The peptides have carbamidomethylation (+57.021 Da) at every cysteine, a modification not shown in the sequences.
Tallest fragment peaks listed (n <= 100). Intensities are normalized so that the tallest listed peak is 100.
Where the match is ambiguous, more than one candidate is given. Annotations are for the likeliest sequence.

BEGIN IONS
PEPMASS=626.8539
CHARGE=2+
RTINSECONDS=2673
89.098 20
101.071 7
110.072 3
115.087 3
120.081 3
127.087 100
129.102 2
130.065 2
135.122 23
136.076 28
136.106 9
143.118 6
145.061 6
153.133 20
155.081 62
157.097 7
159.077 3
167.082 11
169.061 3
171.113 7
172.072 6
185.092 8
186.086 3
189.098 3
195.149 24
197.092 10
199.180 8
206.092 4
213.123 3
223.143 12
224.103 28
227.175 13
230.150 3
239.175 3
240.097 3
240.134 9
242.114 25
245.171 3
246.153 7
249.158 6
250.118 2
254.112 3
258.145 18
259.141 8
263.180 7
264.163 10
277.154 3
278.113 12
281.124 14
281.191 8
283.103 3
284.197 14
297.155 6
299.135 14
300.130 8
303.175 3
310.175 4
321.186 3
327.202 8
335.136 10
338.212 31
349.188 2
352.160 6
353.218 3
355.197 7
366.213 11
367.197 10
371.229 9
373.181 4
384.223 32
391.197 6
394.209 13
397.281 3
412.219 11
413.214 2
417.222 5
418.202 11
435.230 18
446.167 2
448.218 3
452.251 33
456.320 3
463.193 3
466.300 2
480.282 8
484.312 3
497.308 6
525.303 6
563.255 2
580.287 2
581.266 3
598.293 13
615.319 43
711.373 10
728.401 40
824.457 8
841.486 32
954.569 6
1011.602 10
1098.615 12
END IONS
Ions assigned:
153.133 y1 +K[Label:13C(6)]
281.191 y2 +Q
338.212 y3 +G
452.251 y4 +N
615.319 y5 +Y
728.401 y6 +L
841.486 y7 +L
954.569 y8 +L
1011.602 y9 +G
1098.615 y10 +S
155.081 b2 +GP
242.114 b3 +S
299.135 b4 +G
412.219 b5 +L
525.303 b6 +L
135.122 y1-H2O
136.106 y1-NH3
263.180 y2-H2O
264.163 y2-NH3
321.186 y3-NH3
435.230 y4-NH3
598.293 y5-NH3
711.373 y6-NH3
824.457 y7-NH3
224.103 b3-H2O
281.124 b4-H2O
394.209 b5-H2O
127.087 a2
384.223 a5
497.308 a6
143.118 int GL-CO
145.061 int SG
157.097 int PS-CO
167.082 int PS-H2O
171.113 int GL
172.072 int NG
185.092 int PS
186.086 int GQ
199.180 int LL-CO
227.175 int LL
240.134 int SGL-H2O
249.158 int LY-CO
250.118 int YN-CO
258.145 int SGL
277.154 int LY
278.113 int YN
284.197 int GLL
300.130 int NGQ
335.136 int YNG
355.197 int PSGL
371.229 int SGLL
391.197 int LYN
397.281 int GLLL
448.218 int LYNG
463.193 int YNGQ
101.071 imm(Q)
136.076 imm(Y)
Suggested sequence: GPSGLLLYNGQK[Label:13C(6)] - 99%
PTMs: a heavy SILAC label on K12 | Theoretical neutral mass: 1251.6919 Da | Intensity explained: 79% | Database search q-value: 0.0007 | Protein's organism: Homo sapiens

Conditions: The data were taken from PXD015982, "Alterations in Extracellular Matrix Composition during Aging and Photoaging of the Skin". The material is from Homo sapiens. Experimental condition: material: skin, hip. The protease here was trypsin. Acquisition instrument: LTQ Orbitrap Velos.